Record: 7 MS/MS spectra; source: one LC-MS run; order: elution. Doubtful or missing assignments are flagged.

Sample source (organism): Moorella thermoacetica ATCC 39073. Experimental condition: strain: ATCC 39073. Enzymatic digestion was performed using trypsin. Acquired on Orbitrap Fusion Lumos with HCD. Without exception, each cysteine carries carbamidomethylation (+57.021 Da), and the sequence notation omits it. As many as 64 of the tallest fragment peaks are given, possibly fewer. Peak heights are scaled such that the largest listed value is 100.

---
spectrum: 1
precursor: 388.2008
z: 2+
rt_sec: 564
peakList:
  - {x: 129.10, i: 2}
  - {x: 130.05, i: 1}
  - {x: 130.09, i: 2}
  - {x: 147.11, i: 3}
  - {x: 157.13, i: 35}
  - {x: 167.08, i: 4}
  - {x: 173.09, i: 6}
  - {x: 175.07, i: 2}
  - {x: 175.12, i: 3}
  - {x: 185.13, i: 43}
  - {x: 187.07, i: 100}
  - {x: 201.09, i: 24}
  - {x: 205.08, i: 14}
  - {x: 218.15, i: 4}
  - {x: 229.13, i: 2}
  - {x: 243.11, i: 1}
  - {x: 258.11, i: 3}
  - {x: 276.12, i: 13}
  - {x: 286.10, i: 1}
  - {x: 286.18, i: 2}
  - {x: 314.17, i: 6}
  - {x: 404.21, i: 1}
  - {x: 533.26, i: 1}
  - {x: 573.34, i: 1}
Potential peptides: {"DSNQIAK": "very likely, 90%"}
Residues whose order the peaks leave open: D1-S2, N3-I5
Labelled peaks: 129.10 -> y1-H2O | 130.09 -> y1-NH3 | 147.11 -> y1 | 175.07 -> a2 | 218.15 -> y2 | 573.34 -> y5

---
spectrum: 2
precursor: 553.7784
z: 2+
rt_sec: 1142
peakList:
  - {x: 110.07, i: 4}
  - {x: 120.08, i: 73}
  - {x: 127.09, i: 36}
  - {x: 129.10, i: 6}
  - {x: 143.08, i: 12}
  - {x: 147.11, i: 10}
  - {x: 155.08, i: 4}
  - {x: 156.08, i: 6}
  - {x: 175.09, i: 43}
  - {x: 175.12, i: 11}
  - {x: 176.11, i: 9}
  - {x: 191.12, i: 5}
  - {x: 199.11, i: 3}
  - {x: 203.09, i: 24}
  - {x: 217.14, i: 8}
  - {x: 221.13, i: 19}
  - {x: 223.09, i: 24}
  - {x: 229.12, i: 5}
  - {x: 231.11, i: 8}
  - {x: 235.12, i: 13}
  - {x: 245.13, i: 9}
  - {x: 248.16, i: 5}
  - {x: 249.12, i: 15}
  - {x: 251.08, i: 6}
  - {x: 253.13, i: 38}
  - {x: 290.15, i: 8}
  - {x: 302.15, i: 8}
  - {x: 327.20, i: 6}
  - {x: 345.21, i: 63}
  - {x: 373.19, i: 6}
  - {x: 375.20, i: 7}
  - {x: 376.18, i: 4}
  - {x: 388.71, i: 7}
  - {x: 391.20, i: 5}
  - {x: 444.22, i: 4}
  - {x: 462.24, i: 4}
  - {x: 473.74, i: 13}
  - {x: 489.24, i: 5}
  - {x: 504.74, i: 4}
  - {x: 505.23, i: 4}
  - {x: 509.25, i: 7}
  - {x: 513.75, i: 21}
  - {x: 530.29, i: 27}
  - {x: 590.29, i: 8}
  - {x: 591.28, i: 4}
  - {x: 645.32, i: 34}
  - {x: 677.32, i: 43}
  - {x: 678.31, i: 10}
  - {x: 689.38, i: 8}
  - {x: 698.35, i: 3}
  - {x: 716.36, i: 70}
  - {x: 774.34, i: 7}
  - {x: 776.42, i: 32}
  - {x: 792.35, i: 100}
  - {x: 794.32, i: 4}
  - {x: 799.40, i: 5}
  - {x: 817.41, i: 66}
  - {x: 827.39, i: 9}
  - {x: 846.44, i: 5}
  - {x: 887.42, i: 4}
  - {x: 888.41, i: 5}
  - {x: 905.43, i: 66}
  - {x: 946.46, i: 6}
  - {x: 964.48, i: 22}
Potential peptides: {"AAFTADGQPTK": "near certain, 99%"}
Residues whose order the peaks leave open: G7-Q8
Labelled peaks: 120.08 -> imm F | 129.10 -> y1-H2O | 143.08 -> b2 | 147.11 -> y1 | 199.11 -> int PT | 221.13 -> int FT-CO | 231.11 -> int FT-H2O | 248.16 -> y2 | 249.12 -> int FT | 290.15 -> b3 | 327.20 -> y3-H2O | 345.21 -> y3 | 373.19 -> b4-H2O | 391.20 -> b4 | 444.22 -> b5-H2O | 473.74 -> y9-H2O^2 | 509.25 -> y10-H2O^2 | 530.29 -> y5 | 645.32 -> y6 | 698.35 -> y7-H2O | 716.36 -> y7 | 799.40 -> y8-H2O | 817.41 -> y8 | 946.46 -> y9-H2O | 964.48 -> y9

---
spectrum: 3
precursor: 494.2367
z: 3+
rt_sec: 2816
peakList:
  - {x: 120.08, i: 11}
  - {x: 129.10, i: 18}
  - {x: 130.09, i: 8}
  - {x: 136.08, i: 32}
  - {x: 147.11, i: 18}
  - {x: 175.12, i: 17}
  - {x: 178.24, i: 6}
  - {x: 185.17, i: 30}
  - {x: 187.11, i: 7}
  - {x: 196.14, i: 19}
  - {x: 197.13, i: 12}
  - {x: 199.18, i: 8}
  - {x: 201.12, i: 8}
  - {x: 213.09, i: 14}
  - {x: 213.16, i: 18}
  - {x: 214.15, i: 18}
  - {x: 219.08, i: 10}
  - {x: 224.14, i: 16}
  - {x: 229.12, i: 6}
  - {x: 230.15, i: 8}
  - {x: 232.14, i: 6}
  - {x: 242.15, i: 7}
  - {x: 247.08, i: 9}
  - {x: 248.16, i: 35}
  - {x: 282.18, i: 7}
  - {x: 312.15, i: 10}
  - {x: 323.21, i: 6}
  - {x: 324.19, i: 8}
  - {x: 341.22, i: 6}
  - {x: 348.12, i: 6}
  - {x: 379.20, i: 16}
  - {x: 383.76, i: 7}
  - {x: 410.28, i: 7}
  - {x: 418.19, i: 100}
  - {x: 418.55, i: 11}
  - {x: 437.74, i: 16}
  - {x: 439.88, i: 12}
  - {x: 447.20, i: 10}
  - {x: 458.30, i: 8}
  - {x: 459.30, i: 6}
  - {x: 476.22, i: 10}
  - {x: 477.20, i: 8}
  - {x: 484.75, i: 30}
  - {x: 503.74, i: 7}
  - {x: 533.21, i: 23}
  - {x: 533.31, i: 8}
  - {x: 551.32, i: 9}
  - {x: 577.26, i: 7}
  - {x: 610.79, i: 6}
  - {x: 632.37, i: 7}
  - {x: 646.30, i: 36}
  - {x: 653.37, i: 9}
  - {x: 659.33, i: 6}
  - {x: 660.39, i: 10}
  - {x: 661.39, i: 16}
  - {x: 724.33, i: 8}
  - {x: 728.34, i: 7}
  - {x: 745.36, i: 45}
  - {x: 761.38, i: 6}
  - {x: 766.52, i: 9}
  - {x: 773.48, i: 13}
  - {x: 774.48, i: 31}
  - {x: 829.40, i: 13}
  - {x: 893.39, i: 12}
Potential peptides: {"YPDVITGM(+15.99)HFER": "very likely, 90%"}
Residues whose order the peaks leave open: D3-V4, T6-E11
Labelled peaks: 120.08 -> imm F | 136.08 -> imm Y | 175.12 -> y1 | 439.88 -> y11^3 | 447.20 -> y7^2 | 503.74 -> y8^2 | 610.79 -> y10^2 | 728.34 -> y6-CH4SO | 829.40 -> y7-CH4SO

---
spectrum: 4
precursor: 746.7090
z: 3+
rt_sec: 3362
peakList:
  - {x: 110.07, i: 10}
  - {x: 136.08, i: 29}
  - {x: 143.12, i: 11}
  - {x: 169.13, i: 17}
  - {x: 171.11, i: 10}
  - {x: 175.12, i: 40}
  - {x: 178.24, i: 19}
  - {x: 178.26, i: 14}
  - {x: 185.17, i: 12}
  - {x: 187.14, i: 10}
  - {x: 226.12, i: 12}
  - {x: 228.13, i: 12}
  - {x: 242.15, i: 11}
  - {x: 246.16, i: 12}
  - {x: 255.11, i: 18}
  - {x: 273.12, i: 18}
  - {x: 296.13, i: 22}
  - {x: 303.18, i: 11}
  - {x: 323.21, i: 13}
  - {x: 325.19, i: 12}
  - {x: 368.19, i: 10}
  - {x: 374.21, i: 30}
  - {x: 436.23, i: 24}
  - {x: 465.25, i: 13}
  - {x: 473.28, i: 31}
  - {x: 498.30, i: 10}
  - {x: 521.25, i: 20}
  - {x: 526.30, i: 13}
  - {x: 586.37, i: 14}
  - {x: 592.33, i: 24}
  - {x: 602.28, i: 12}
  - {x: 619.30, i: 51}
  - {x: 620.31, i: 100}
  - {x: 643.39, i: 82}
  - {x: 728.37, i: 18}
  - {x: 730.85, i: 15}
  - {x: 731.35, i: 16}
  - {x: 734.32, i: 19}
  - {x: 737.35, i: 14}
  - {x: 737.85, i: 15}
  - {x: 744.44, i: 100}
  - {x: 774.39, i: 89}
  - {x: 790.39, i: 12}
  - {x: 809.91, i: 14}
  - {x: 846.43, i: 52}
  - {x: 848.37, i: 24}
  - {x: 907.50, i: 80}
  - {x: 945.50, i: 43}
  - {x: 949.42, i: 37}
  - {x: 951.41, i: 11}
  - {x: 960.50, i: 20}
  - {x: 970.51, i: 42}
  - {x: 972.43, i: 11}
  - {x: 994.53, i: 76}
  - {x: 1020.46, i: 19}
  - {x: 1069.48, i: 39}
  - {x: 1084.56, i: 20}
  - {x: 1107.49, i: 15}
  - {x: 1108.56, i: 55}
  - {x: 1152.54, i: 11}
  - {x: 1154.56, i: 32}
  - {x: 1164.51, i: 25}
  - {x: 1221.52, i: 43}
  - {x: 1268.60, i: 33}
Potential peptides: {"GTHPQVPGPVNCSYTGLVAGAR": "near certain, 99%"}
Residues whose order the peaks leave open: G1-H3, P4-Q5, P7-G8
Labelled peaks: 110.07 -> imm H | 136.08 -> imm Y | 143.12 -> int GL-CO | 171.11 -> int GL | 175.12 -> y1 | 226.12 -> int PQ | 228.13 -> int QV | 246.16 -> y2 | 296.13 -> b3 | 303.18 -> y3 | 325.19 -> int PQV | 368.19 -> int GPVN | 374.21 -> y4 | 436.23 -> b9^2 | 465.25 -> int PGPVN | 473.28 -> y5 | 521.25 -> b5 | 586.37 -> y6 | 620.31 -> b6 | 643.39 -> y7 | 744.44 -> y8 | 774.39 -> b8 | 809.91 -> y16^2 | 907.50 -> y9 | 970.51 -> b10 | 994.53 -> y10 | 1084.56 -> b11 | 1154.56 -> y11 | 1268.60 -> y12
Probably mixed in: GNTLYVASEEAAIR (2+, m/z 747.38): 273.12 -> b3 | 846.43 -> y8 | 945.50 -> y9 | 1108.56 -> y10

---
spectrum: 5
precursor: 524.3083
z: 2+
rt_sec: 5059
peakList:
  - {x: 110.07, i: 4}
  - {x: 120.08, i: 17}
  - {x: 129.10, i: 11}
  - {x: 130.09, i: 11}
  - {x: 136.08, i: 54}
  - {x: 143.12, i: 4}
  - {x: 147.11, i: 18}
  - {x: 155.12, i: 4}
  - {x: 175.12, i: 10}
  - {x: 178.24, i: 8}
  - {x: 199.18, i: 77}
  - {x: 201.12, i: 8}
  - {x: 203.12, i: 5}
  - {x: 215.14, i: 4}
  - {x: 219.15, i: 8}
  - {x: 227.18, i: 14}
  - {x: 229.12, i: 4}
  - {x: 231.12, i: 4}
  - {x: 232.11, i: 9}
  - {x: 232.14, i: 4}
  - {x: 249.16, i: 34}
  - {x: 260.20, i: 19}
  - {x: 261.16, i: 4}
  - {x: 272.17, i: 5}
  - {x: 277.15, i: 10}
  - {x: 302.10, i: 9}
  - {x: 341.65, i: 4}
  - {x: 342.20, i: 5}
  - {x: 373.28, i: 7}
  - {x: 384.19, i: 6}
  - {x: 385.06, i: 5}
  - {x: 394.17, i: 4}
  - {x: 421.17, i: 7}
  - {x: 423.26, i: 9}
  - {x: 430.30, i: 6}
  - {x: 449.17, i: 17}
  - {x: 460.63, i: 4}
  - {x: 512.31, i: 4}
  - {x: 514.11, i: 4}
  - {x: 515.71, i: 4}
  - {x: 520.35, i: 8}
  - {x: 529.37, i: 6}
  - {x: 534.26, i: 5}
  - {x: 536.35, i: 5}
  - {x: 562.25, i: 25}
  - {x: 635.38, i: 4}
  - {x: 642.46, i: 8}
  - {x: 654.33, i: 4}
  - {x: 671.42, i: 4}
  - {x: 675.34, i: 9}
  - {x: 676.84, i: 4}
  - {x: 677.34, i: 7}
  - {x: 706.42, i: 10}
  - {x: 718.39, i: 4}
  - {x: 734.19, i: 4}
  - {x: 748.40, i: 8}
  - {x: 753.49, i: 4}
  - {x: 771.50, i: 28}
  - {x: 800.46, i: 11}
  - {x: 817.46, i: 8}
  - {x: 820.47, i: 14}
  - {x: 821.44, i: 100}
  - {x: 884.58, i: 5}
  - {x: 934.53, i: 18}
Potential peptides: {"LIDADFLIK": "near certain, 99%"}
Residues whose order the peaks leave open: none
Labelled peaks: 120.08 -> imm F | 129.10 -> y1-H2O | 130.09 -> y1-NH3 | 147.11 -> y1 | 199.18 -> a2 | 201.12 -> int ID-CO | 227.18 -> b2 | 229.12 -> int ID | 260.20 -> y2 | 261.16 -> int FL | 302.10 -> int DAD | 342.20 -> b3 | 373.28 -> y3 | 449.17 -> int DADF | 520.35 -> y4 | 635.38 -> y5 | 675.34 -> b6 | 706.42 -> y6 | 821.44 -> y7 | 934.53 -> y8

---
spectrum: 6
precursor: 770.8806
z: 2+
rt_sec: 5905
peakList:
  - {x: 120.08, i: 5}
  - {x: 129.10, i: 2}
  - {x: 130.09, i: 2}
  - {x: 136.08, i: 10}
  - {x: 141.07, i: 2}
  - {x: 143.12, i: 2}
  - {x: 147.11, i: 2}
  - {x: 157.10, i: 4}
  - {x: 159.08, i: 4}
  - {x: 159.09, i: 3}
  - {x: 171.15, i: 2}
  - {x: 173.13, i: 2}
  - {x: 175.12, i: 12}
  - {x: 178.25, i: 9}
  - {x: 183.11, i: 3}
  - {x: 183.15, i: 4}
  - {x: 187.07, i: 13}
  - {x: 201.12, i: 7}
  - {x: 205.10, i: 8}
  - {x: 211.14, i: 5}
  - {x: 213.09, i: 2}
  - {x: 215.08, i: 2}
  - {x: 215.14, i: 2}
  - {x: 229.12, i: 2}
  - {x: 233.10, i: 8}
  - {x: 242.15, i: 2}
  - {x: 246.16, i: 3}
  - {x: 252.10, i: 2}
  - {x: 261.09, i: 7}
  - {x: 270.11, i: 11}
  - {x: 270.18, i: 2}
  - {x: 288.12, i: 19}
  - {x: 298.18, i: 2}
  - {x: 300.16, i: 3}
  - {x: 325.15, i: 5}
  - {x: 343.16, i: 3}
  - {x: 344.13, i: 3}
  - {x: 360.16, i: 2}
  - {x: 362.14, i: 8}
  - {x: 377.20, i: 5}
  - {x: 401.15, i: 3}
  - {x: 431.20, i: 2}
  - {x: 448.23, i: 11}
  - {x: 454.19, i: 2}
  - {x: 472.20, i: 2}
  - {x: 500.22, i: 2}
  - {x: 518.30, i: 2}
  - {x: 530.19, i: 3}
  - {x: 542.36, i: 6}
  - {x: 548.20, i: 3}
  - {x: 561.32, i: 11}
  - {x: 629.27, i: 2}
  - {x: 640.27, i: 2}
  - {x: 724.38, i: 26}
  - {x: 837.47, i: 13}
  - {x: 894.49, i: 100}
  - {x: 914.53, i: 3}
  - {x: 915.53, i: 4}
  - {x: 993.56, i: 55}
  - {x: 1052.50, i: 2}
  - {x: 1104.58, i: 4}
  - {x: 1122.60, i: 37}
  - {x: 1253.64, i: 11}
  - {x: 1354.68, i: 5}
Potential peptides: {"GETMEVGLYLAMAR": "near certain, 99%"}
Residues whose order the peaks leave open: G1-E2
Labelled peaks: 129.10 -> int VG-CO | 136.08 -> imm Y | 157.10 -> int VG | 159.08 -> a2 | 175.12 -> y1 | 187.07 -> b2 | 205.10 -> int TM-CO | 215.08 -> int TM-H2O | 233.10 -> int TM | 246.16 -> y2 | 261.09 -> int ME | 270.11 -> b3-H2O | 270.18 -> int VGL | 288.12 -> b3 | 344.13 -> int ETM-H2O | 362.14 -> int ETM | 377.20 -> y3 | 401.15 -> b4-H2O | 431.20 -> y4-NH3 | 448.23 -> y4 | 530.19 -> b5-H2O | 548.20 -> b5 | 561.32 -> y5 | 629.27 -> b6-H2O | 724.38 -> y6 | 837.47 -> y7 | 894.49 -> y8 | 993.56 -> y9 | 1104.58 -> y10-H2O | 1122.60 -> y10 | 1253.64 -> y11 | 1354.68 -> y12

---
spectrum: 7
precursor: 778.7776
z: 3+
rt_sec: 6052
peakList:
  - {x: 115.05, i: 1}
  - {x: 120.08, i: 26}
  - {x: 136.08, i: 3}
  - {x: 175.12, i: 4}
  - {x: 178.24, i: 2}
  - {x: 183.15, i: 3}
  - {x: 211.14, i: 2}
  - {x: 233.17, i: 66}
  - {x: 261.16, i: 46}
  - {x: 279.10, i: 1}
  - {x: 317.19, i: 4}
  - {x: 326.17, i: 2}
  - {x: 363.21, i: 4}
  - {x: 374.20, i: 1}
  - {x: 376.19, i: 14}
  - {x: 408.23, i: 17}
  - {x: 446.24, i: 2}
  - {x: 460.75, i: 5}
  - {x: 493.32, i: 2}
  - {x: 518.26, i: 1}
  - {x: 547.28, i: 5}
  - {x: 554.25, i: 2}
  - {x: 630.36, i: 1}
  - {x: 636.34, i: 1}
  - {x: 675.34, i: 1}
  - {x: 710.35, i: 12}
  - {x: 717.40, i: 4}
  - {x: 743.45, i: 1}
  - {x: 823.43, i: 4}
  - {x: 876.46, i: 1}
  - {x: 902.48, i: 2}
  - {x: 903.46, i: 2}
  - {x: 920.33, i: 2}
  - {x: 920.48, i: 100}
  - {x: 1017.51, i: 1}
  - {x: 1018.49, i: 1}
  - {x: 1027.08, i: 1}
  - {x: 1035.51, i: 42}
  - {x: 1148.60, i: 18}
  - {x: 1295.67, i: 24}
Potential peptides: {"LAPPYIIQAIGNPDKLEAAALR": "toss-up, 60%", "other": "toss-up, 40%"}
Labelled peaks: 136.08 -> imm Y | 175.12 -> y1 | 630.36 -> y6 | 717.40 -> y20^3 | 743.45 -> y7 | 1027.08 -> y19^2
Probably mixed in: FIFIDPIYTEAAR (2+, m/z 778.41): 261.16 -> b2 | 317.19 -> y3 | 408.23 -> b3 | 446.24 -> y4 | 547.28 -> y5 | 636.34 -> b5 | 710.35 -> y6 | 823.43 -> y7 | 920.48 -> y8 | 1035.51 -> y9 | 1148.60 -> y10 | 1295.67 -> y11